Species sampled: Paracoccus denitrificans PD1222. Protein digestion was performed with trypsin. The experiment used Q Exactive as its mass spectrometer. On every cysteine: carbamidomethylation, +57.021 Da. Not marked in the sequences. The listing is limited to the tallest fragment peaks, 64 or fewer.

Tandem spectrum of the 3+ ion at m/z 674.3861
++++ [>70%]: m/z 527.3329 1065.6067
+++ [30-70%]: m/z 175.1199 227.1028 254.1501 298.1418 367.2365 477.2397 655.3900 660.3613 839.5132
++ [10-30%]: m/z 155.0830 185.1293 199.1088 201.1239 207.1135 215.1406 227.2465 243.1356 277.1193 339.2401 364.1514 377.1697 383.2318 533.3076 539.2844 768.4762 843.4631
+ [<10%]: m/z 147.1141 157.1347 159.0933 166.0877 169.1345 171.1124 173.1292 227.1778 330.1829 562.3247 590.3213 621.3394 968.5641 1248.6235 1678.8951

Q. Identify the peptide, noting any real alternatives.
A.
  ISFEIPGVLPEAIQPVGVR (near certain, 99%)

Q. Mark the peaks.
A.
175.12 → y1
527.33 → y5
655.39 → y6
768.48 → y7
839.51 → y8
968.56 → y9
1065.61 → y10
533.31 → y10²⁺
201.12 → b2
477.24 → b4
590.32 → b5
843.46 → b8
330.18 → b3-H2O
173.13 → a2
562.32 → a5
155.08 → PG internal
157.13 → AI-CO internal
185.13 → AI internal
199.11 → PE-CO internal
215.14 → EI-CO internal
227.10 → PE internal
243.14 → EI internal
254.15 → PGV internal
277.12 → FE internal
298.14 → PEA internal
364.15 → SFE internal
367.24 → IPGV internal
539.28 → PEAIQ internal